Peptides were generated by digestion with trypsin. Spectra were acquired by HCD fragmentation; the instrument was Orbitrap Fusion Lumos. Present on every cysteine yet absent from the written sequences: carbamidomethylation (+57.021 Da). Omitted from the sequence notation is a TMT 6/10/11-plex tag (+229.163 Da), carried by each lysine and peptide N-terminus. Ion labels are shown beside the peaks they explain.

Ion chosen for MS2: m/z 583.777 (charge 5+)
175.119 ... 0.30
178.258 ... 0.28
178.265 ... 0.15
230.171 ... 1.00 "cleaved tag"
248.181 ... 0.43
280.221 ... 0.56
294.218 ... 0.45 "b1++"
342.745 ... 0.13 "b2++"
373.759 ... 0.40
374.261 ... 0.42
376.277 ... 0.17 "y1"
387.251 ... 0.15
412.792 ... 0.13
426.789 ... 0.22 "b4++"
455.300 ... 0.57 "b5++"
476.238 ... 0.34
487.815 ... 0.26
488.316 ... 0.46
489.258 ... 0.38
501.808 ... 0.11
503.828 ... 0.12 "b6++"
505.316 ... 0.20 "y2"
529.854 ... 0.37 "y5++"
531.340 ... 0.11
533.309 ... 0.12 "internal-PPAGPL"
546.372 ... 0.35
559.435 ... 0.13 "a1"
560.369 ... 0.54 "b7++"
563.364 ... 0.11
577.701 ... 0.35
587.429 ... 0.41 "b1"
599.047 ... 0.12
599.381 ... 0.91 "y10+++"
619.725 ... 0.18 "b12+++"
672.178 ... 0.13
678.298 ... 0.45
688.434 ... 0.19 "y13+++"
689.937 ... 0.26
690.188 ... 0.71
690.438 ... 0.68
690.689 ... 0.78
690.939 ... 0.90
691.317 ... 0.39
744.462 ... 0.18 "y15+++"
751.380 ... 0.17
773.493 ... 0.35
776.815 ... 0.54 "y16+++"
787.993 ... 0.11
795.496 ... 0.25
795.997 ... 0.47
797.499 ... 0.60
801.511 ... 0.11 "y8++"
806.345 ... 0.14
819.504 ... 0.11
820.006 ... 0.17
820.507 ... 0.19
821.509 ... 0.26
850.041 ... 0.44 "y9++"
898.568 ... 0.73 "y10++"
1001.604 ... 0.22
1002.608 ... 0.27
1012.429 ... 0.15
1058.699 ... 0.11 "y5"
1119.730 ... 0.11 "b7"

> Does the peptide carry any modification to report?
No modification to report.

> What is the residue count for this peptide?
A total of 17 residues.

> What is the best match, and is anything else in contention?
KPPAGPLPPGKEPVKEK - 99%

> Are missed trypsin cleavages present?
Yes; the enzyme missed 2, after K11 and K15.